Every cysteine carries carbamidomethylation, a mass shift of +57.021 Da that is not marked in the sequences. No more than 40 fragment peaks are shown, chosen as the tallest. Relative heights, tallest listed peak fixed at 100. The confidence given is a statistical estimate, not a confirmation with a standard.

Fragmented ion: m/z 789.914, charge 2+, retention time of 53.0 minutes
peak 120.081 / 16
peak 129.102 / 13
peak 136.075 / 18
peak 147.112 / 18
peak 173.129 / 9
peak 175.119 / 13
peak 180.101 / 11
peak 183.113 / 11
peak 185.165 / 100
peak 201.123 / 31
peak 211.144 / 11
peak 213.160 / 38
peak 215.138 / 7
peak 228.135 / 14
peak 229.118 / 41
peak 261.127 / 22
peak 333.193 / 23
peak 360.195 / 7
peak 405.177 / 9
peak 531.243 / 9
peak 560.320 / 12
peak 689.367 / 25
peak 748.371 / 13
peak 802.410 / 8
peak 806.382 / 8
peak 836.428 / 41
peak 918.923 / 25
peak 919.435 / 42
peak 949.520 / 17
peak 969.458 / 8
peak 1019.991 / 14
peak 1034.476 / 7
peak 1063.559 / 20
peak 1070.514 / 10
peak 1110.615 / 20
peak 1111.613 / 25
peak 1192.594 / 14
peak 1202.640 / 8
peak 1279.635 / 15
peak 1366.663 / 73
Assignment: VISSENLFEQVWK
Certainty: 99%
Modifications: none
Formula: C73H111N17O22
Calculated mass: 1577.8090 Da
Matched intensity: 60%
Cleavages seen: 10 of 12
Protein match: Stage 0 sporulation protein A homolog (ANACAC_00653, B0MAS7)
Location: 177-189
Observed mass: 1577.813 Da
Order not fixed by the main ion series: V1-I2, Q10-V11
Fragment annotation:
peak 120.081 / 16 [immonium F]
peak 129.102 / 13 [y1-H2O+]
peak 136.075 / 18 [?]
peak 147.112 / 18 [y1+]
peak 173.129 / 9 [internal-IS-CO]
peak 175.119 / 13 [?]
peak 180.101 / 11 [?]
peak 183.113 / 11 [internal-IS-H2O]
peak 185.165 / 100 [a2+]
peak 201.123 / 31 [internal-IS]
peak 211.144 / 11 [?]
peak 213.160 / 38 [b2+]
peak 215.138 / 7 [?]
peak 228.135 / 14 [internal-NL]
peak 229.118 / 41 [?]
peak 261.127 / 22 [?]
peak 333.193 / 23 [y2+]
peak 360.195 / 7 [?]
peak 405.177 / 9 [internal-FEQ]
peak 531.243 / 9 [?]
peak 560.320 / 12 [y4+]
peak 689.367 / 25 [y5+]
peak 748.371 / 13 [?]
peak 802.410 / 8 [?]
peak 806.382 / 8 [?]
peak 836.428 / 41 [y6+]
peak 918.923 / 25 [?]
peak 919.435 / 42 [?]
peak 949.520 / 17 [y7+]
peak 969.458 / 8 [?]
peak 1019.991 / 14 [?]
peak 1034.476 / 7 [?]
peak 1063.559 / 20 [y8+]
peak 1070.514 / 10 [?]
peak 1110.615 / 20 [?]
peak 1111.613 / 25 [?]
peak 1192.594 / 14 [y9+]
peak 1202.640 / 8 [?]
peak 1279.635 / 15 [y10+]
peak 1366.663 / 73 [y11+]

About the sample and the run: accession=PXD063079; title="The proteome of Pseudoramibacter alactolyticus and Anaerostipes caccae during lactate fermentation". Species listed for the study: Anaerostipes caccae and Pseudoramibacter alactolyticus. Sample conditions: material: cells; time: mid-exponential phase. Enzymatic digestion was performed using trypsin. Instrument: Q Exactive, HCD.